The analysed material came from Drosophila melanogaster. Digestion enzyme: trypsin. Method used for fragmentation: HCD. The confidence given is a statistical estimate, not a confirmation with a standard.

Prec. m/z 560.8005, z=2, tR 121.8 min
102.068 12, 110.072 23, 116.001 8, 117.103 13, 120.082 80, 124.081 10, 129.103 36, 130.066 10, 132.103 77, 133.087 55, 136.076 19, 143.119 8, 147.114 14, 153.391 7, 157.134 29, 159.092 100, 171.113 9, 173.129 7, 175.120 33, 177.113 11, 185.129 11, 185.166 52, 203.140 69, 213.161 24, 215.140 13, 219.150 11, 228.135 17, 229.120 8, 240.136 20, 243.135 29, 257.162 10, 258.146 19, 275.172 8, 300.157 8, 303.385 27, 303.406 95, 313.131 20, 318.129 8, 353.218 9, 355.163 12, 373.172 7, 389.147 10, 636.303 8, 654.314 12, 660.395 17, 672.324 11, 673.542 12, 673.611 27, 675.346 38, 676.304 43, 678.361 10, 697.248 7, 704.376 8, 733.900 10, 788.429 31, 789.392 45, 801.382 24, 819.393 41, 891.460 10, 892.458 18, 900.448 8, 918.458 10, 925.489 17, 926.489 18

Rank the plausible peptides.
EKDIADFVAL
Estimated confidence: 0.99
Alternatives: -

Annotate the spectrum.
Imm-F 120.082 | y1 132.103 | y2-H2O 185.129 | y2 203.140 | b2-H2O 240.136 | b2 258.146 | int DIA 300.157 | b3-H2O 355.163 | b3 373.172 | b6-H2O 654.314 | b6 672.324 | b7-H2O 801.382 | b7 819.393 | b8-H2O 900.448 | b8 918.458